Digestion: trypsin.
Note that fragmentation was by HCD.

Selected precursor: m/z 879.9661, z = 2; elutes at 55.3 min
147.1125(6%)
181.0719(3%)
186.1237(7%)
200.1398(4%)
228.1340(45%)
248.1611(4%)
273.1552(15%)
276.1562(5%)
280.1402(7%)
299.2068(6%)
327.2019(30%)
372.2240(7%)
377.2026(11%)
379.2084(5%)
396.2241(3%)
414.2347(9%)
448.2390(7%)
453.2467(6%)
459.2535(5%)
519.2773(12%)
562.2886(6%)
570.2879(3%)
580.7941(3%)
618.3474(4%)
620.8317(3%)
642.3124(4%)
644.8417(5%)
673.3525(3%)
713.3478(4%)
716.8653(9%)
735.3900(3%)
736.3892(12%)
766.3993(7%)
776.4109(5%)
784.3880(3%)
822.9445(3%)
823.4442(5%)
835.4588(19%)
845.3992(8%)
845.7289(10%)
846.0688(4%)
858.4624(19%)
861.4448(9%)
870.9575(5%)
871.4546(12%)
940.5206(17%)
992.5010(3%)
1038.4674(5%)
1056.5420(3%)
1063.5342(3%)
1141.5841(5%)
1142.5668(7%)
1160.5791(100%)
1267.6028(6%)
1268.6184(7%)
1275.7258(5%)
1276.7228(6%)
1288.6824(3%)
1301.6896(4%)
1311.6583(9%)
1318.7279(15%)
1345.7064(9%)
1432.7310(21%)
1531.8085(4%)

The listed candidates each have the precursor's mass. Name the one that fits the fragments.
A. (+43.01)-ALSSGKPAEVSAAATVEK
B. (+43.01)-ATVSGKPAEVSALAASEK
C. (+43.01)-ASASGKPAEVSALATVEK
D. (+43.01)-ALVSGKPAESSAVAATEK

D, which is (+43.01)-ALVSGKPAESSAVAATEK.

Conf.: 99%
Explained peaks:
y1	147.1125
internal GK	186.1237
a2	200.1398
b2	228.1340
internal SGK	273.1552
y2	276.1562
a3	299.2068
b3	327.2019
internal VSGK	372.2240
y3	377.2026
b4-H2O	396.2241
b4	414.2347
y4	448.2390
b5-H2O	453.2467
y5	519.2773
b12-H2O 2+	562.2886
y12 2+	580.7941
y6	618.3474
b13 2+	620.8317
y13 2+	644.8417
y14 2+	673.3525
y15 2+	716.8653
y16 2+	766.3993
y8	776.4109
y17 2+	822.9445
y17 2+ isotope	823.4442
precursor-H2O 2+	870.9575
precursor-NH3 2+	871.4546
y10	992.5010
y11	1063.5342
b12	1141.5841
y12-H2O	1142.5668
y12	1160.5791
y13	1288.6824
y14	1345.7064
y15	1432.7310
y16	1531.8085